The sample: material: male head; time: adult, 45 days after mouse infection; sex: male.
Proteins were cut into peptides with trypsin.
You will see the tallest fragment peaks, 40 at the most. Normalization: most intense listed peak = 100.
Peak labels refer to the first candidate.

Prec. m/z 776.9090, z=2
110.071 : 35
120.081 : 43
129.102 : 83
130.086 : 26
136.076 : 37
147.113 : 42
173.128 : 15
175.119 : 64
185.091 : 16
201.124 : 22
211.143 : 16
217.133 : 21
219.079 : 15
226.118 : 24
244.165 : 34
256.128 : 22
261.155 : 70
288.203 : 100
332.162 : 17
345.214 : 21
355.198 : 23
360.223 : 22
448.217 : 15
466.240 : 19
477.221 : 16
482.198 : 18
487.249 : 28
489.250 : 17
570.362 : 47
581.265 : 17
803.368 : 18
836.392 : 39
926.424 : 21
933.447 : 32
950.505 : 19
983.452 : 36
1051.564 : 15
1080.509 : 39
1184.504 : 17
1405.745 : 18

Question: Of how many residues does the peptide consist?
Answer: Length: 14 residues.

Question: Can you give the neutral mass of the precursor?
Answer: The neutral mass is 1551.803 Da, from (m/z − 1.00728) × 2.

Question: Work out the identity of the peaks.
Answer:
147.113 → y_1 +K
261.155 → y_2 +N
360.223 → y_3 +V
570.362 → y_5 +PL
950.505 → y_8 +HNE
1051.564 → y_9 +T
1405.745 → y_13
332.162 → b_3 +FPS
983.452 → b_9
1080.509 → b_10 +P
129.102 → y_1-H2O
130.086 → y_1-NH3
217.133 → a_2
173.128 → int(VT-CO)
185.091 → int(PS)
201.124 → int(VT)
211.143 → int(PL)
256.128 → int(PSA)
355.198 → int(PSAV)
482.198 → int(THNE)
110.071 → imm. H
120.081 → imm. F

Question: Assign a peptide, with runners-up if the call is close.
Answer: FPSAVTHNEPLVNK [0.99]

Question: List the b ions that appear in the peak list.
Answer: b3, b9 and b10.

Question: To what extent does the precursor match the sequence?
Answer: Expected m/z 776.9095; deviation -0.7 ppm.

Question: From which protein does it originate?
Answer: Large ribosomal subunit protein uL1 (G4VJT2), residues 134 to 147; it is shared, with other genes numbering 1.